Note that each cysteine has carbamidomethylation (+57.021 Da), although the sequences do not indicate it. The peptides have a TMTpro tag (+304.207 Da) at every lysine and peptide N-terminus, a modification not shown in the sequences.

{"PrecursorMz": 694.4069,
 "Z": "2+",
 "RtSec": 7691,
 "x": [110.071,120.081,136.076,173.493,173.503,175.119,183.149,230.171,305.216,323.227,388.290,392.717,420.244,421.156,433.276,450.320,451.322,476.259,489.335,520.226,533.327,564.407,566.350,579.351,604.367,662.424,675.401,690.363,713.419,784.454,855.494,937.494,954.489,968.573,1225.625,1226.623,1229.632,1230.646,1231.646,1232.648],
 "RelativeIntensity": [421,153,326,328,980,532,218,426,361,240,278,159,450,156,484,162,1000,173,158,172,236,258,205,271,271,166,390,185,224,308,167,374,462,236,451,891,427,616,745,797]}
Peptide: DLAAFDK (65%) or DIAAFDK (35%)
Leucine and isoleucine cannot be told apart here.
Annotation, assuming the first:
- y1, 451.322
- b1, 420.244
- b4, 675.401
- b6, 937.494
- intact tag, 305.216
- y4, 784.454
- b3, 604.367
- b2, 533.327
- y6, 968.573
- y3, 713.419
- y2, 566.350
- y5, 855.494
- F immonium, 120.081

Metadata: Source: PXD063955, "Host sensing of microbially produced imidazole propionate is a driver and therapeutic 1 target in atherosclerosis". Sampled organism(s): Mus musculus. Proteins were digested with trypsin. MS/MS on Orbitrap Fusion, fragmentation by HCD.